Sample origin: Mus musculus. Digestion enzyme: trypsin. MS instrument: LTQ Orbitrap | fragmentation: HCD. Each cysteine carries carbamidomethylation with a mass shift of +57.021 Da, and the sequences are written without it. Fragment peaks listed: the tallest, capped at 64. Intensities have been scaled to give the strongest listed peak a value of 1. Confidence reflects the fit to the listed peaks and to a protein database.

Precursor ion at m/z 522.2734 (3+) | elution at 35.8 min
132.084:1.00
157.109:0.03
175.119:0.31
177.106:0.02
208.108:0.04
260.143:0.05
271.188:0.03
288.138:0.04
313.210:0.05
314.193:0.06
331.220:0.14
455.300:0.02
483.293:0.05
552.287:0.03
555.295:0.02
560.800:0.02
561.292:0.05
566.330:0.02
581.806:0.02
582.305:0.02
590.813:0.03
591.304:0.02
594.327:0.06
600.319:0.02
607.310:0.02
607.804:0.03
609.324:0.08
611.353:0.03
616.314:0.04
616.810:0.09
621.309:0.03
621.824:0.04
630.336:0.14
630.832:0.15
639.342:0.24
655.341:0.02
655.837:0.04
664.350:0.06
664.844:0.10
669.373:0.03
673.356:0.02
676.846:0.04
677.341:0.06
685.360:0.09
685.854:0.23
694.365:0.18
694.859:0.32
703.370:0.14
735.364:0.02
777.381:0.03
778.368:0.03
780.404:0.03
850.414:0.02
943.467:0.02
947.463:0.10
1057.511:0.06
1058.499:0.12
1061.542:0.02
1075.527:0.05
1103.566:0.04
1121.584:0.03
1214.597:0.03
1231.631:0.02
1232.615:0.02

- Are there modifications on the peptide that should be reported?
  Yes, the following: dimethylation on the N-terminus and dimethylation on K7.

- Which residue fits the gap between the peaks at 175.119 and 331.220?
  The observed gap, 156.101, agrees with the residue mass of arginine (R), 156.101.

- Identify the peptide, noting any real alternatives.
  [+28.0313]-MQPASAK[+28.0313]WYDRR, highly likely

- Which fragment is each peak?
  a1 132.084
y1-H2O 157.109
y1 175.119
a2 260.143
b2 288.138
y2-H2O 313.210
y2-NH3 314.193
y2 331.220
internal PASAK[+28.0313] 483.293
y8++ 555.295
y9-H2O++ 581.806
y9-NH3++ 582.305
y9++ 590.813
y4-H2O 591.304
y10-H2O++ 630.336
y10-NH3++ 630.832
y10++ 639.342
internal PASAK[+28.0313]W 669.373
y11-H2O++ 694.365
y11-NH3++ 694.859
y11++ 703.370
y5-H2O 777.381
y5-NH3 778.368

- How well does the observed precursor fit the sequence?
  Compared with the calculated m/z (522.2733), the error amounts to +0.2 ppm.

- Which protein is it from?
  Prostaglandin E synthase 3 (Ptges3, Q9R0Q7), residues 1 to 12.

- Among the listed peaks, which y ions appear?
  y1, y2, y8, y9, y10 and y11.

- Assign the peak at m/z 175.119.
  m/z 175.119 is y1: the last residue (R), charge 1+.